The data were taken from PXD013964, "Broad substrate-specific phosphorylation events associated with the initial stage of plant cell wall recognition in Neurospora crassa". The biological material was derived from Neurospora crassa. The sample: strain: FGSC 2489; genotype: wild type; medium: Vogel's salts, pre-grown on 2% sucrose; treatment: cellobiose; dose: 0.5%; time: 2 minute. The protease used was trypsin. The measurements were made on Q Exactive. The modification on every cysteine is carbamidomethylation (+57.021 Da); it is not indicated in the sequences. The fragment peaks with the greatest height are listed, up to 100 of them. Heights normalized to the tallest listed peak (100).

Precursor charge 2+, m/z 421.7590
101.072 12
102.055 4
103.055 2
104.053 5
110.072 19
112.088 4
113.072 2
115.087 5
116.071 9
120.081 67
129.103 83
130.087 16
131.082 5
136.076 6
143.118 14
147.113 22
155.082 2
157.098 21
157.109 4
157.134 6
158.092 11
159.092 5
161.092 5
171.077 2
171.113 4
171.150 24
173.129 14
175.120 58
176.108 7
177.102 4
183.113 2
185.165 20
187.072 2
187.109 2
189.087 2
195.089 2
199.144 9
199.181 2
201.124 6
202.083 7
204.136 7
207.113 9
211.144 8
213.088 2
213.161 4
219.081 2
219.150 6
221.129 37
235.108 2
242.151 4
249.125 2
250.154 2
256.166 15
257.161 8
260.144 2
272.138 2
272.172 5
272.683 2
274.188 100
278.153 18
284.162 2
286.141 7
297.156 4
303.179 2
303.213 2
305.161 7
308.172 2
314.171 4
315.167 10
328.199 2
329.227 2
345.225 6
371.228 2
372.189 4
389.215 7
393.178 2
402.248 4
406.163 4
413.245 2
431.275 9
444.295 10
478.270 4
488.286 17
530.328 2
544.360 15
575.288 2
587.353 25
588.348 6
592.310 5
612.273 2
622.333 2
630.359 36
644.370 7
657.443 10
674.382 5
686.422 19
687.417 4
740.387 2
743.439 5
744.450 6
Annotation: y1 at 175.12; y2 at 274.19; y3 at 389.22; y4 at 488.29; y5 at 587.35; y6 at 686.42; b2 at 157.10; b3 at 256.17; y1-H2O at 157.11; y1-NH3 at 158.09; y2-NH3 at 257.16; y3-NH3 at 372.19; a2 at 129.10; precursor-NH3++ at 413.25; internal VVD at 314.17; imm(R-NH3) at 112.09
Proposed peptide: GVVVVDVR
Posterior probability: 99%
Calculated mass: 841.5022 Da; Intensity explained: 38%; Cleavages seen: 6 of 7; From protein: Peroxin 22-like protein (NCU03549, Q1K4L9); Residues: 367-374